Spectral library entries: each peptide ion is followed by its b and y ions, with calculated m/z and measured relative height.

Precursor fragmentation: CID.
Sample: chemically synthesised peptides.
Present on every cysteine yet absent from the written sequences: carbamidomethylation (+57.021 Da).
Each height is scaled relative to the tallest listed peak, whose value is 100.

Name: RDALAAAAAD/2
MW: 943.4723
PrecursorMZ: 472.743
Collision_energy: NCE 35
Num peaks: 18
205.082 7 y(2)
276.119 4 y(3)
299.669 1 b(6)++
335.188 2 b(7)++
343.172 1 b(3)
347.156 5 y(4)
370.706 41 b(8)++
406.225 100 b(9)++
418.193 5 y(5)
456.257 24 b(4)
489.230 61 y(6)
527.294 3 b(5)
598.331 7 b(6)
602.314 1 y(7)
669.368 10 b(7)
740.405 16 b(8)
788.378 3 y(9)
811.442 2 b(9)

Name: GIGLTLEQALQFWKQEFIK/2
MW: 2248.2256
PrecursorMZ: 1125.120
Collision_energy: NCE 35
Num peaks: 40
341.218 5 b(4)
407.265 9 y(3)
442.266 5 b(5)
536.308 12 y(4)
555.350 9 b(6)
627.338 9 y(9)++
664.366 19 y(5)
683.880 7 y(10)++
684.393 14 b(7)
719.398 40 y(11)++
783.427 26 y(12)++
792.461 33 y(6)
793.440 16 b(14)++
812.451 21 b(8)
847.949 26 y(13)++
857.470 16 b(15)++
883.488 26 b(9)
904.491 14 y(14)++
921.991 16 b(16)++
955.015 19 y(15)++
978.541 65 y(7)
995.525 16 b(17)++
996.572 42 b(10)
1011.557 42 y(16)++
1040.067 100 y(17)++
1052.067 16 b(18)++
1096.609 21 y(18)++
1253.668 28 y(9)
1271.699 21 b(12)
1366.752 21 y(10)
1437.789 28 y(11)
1457.779 7 b(13)
1565.848 19 y(12)
1585.874 5 b(14)
1694.890 9 y(13)
1713.932 5 b(15)
1807.974 7 y(14)
1842.975 9 b(16)
1909.022 2 y(15)
1990.043 7 b(17)

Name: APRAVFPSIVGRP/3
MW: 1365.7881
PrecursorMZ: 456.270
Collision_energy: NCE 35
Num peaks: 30
169.097 2 b(2)
214.634 4 y(4)++
248.156 2 b(5)++
271.176 7 y(5)++
272.172 4 y(2)
314.692 2 y(6)++
321.690 7 b(6)++
325.198 11 b(3)
329.193 56 y(3)
363.219 66 y(7)++
370.216 20 b(7)++
396.235 8 b(4)
413.732 25 b(8)++
428.262 100 y(4)
436.753 25 y(8)++
470.274 62 b(9)++
486.287 2 y(9)++
495.304 10 b(5)
519.808 90 b(10)++
521.806 5 y(10)++
541.346 12 y(5)
548.319 8 b(11)++
599.856 13 y(11)++
626.370 50 b(12)++
628.378 9 y(6)
642.372 47 b(6)
648.383 2 y(12)++
725.430 6 y(7)
826.457 7 b(8)
939.541 2 b(9)

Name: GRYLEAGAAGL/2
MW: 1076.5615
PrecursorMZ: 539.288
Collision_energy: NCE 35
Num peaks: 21
189.123 27 y(2)
214.130 2 b(2)
260.160 23 y(3)
331.198 6 y(4)
377.193 5 b(3)
388.219 14 y(5)
409.711 12 b(8)++
445.230 56 b(9)++
459.256 33 y(6)
473.741 100 b(10)++
490.277 14 b(4)
510.777 1 y(10)++
588.299 11 y(7)
619.320 27 b(5)
690.357 21 b(6)
701.383 44 y(8)
747.378 9 b(7)
818.416 53 b(8)
864.446 2 y(9)
889.453 85 b(9)
946.474 22 b(10)

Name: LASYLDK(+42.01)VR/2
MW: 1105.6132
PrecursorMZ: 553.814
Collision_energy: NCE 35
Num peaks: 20
175.119 12 y(1)
185.128 15 b(2)
272.160 10 b(3)
274.187 15 y(2)
336.706 1 y(5)++
417.224 17 b(7)++
418.237 4 y(6)++
435.224 14 b(4)
444.293 26 y(3)
461.753 54 y(7)++
497.272 7 y(8)++
548.308 3 b(5)
559.320 41 y(4)
663.335 9 b(6)
672.404 65 y(5)
833.440 10 b(7)
835.467 28 y(6)
922.499 100 y(7)
932.509 21 b(8)
993.536 6 y(8)

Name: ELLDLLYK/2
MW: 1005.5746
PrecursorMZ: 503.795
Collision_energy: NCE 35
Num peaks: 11
147.113 6 y(1)
243.134 6 b(2)
310.176 100 y(2)
356.218 1 b(3)
382.731 39 y(6)++
423.260 91 y(3)
536.344 65 y(4)
651.371 79 y(5)
697.413 2 b(6)
764.455 40 y(6)
860.476 1 b(7)

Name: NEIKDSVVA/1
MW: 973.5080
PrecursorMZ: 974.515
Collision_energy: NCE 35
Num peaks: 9
357.177 19 b(3)
485.272 5 b(4)
600.299 19 b(5)
618.346 15 y(6)
687.331 13 b(6)
731.430 21 y(7)
786.399 86 b(7)
860.472 2 y(8)
885.468 100 b(8)

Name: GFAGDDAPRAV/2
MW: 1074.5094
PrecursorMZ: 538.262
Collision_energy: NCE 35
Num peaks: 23
189.123 1 y(2)
205.097 19 b(2)
276.134 17 b(3)
333.156 7 b(4)
345.224 7 y(3)
372.188 2 y(7)++
400.698 2 y(8)++
436.217 73 y(9)++
442.277 100 y(4)
444.204 3 b(9)++
448.183 21 b(5)
479.723 22 b(10)++
509.751 6 y(10)++
513.314 36 y(5)
563.210 13 b(6)
628.341 38 y(6)
634.247 46 b(7)
731.299 3 b(8)
743.368 21 y(7)
800.390 58 y(8)
871.427 34 y(9)
887.401 4 b(9)
958.438 3 b(10)